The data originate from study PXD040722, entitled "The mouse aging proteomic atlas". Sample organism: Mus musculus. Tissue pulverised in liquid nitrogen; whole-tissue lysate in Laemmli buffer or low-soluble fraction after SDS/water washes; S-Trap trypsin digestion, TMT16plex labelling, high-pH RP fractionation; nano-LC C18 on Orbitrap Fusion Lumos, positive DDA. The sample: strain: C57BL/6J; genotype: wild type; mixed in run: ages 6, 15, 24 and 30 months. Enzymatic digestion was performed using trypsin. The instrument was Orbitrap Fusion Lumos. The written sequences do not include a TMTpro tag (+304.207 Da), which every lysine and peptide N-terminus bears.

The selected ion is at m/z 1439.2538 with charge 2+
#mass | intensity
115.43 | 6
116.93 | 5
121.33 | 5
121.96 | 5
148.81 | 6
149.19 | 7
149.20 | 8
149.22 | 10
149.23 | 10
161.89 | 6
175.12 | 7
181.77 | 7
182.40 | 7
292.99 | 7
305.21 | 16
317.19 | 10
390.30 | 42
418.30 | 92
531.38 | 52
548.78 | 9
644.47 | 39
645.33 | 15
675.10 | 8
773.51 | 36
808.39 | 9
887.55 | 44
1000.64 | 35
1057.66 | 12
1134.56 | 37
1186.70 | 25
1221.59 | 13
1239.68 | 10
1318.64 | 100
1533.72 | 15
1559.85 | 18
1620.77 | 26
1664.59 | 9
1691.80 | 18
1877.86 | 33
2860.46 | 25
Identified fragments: 175.12 = y1 | 305.21 = cleaved tag | 317.19 = y3 | 390.30 = a1 | 418.30 = b1 | 531.38 = b2 | 644.47 = b3 | 645.33 = y6 | 773.51 = b4 | 808.39 = y7 | 887.55 = b5 | 1000.64 = b6 | 1057.66 = b7 | 1134.56 = y10 | 1186.70 = b8 | 1221.59 = y11 | 1318.64 = y12 | 1533.72 = y14 | 1559.85 = b12 | 1620.77 = y15 | 1691.80 = y16 | 1877.86 = y18
Sequence: ILLENLGEASSQPSPTQYAQEAAR
Estimated confidence: confident
PTMs: only the fixed ones; Formula: C118[13C]7H202N32[15N]2O43; Monoisotopic mass: 2876.4841 Da; Mass error: +3.1 ppm; Share of listed intensity explained: 82%; Bond coverage: 17 of 23; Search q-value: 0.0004; Source protein: Intermembrane lipid transfer protein VPS13C (Vps13c, Q8BX70); Organism: Mus musculus; Neutral mass: 2876.493 Da